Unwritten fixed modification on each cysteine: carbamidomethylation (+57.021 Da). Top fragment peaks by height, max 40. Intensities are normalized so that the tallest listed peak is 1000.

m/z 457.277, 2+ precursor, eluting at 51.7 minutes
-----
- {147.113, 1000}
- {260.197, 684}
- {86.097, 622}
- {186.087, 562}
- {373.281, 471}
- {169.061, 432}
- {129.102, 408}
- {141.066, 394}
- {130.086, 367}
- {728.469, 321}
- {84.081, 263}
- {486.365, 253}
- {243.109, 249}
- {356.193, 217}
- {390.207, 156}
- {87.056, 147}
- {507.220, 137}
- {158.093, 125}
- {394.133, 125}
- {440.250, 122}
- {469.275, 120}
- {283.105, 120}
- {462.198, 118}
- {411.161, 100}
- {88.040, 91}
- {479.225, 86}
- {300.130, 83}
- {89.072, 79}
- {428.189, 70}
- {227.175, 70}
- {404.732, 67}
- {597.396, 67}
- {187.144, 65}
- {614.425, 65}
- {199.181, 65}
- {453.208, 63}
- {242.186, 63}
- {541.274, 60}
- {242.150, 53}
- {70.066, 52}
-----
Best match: ANNQIILK [99%]
Bond coverage: 6 of 7 | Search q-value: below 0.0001
Fragment ions:
-----
- {147.113, 1000} (y1)
- {260.197, 684} (y2)
- {86.097, 622} (immonium L/I)
- {186.087, 562} (b2)
- {373.281, 471} (y3)
- {169.061, 432} (b2-NH3)
- {129.102, 408} (y1-H2O)
- {141.066, 394} (unknown)
- {130.086, 367} (y1-NH3)
- {728.469, 321} (y6)
- {84.081, 263} (immonium K-NH3)
- {486.365, 253} (y4)
- {243.109, 249} (internal NQ)
- {356.193, 217} (internal NQI)
- {390.207, 156} (unknown)
- {87.056, 147} (immonium N)
- {507.220, 137} (unknown)
- {158.093, 125} (a2)
- {394.133, 125} (unknown)
- {440.250, 122} (unknown)
- {469.275, 120} (internal NQII)
- {283.105, 120} (b3-NH3)
- {462.198, 118} (unknown)
- {411.161, 100} (b4-NH3)
- {88.040, 91} (unknown)
- {479.225, 86} (unknown)
- {300.130, 83} (b3)
- {89.072, 79} (unknown)
- {428.189, 70} (b4)
- {227.175, 70} (internal II)
- {404.732, 67} (unknown)
- {597.396, 67} (y5-NH3)
- {187.144, 65} (unknown)
- {614.425, 65} (y5)
- {199.181, 65} (internal II-CO)
- {453.208, 63} (unknown)
- {242.186, 63} (y2-H2O)
- {541.274, 60} (b5)
- {242.150, 53} (internal QI)
- {70.066, 52} (unknown)
-----

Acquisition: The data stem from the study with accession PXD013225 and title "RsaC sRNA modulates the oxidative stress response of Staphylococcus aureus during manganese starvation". Sample organism: Staphylococcus aureus. The sample: material: cytoplasmic proteins; method: label-free nanoLC-MS/MS. Enzymatic digestion was performed using trypsin.